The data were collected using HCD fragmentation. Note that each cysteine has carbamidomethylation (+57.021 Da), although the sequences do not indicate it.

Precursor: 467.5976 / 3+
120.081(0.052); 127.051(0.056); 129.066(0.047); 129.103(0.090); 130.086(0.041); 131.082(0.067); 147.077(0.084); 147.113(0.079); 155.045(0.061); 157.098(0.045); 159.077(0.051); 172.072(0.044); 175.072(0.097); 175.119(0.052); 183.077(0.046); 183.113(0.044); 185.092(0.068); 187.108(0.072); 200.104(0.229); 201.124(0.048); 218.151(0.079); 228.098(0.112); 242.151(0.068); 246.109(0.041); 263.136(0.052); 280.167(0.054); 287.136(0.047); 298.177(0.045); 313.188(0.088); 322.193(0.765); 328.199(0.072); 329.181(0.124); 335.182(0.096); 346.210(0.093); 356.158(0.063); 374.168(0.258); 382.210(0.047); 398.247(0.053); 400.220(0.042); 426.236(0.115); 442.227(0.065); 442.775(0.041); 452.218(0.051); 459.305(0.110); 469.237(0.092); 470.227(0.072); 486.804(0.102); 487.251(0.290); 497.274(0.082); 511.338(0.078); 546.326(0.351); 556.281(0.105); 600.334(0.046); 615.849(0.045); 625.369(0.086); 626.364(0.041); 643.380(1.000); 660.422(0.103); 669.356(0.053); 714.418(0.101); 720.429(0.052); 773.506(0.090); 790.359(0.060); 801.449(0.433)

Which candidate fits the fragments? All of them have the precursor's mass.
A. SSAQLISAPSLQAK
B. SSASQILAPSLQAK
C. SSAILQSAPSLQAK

SSAQLISAPSLQAK, labeled A.

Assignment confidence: near certain, 99%
Assignments: y6 at 643.38; y6++ at 322.19; y8 at 801.45; y5 at 546.33; b5 at 487.25; b4 at 374.17; internal AQ at 200.10; y3-NH3 at 329.18; internal PSLQ at 426.24; b3-H2O at 228.10; y7 at 714.42; b2 at 175.07; y3 at 346.21; b5-H2O at 469.24; y1-H2O at 129.10; y6-H2O++ at 313.19; y6-H2O at 625.37; a2 at 147.08; internal PSLQA at 497.27; y2 at 218.15; y1 at 147.11; b5-NH3 at 470.23; y3-H2O at 328.20; internal QL at 242.15; internal PS at 185.09; internal SA-CO at 131.08; b4-H2O at 356.16; internal PSL-H2O at 280.17; b7-H2O at 669.36; internal SA at 159.08; y2-NH3 at 201.12; internal SAQ at 287.14; b6 at 600.33; internal PS-CO at 157.10; internal PSL at 298.18; internal SAQL at 400.22; y1-NH3 at 130.09; b3 at 246.11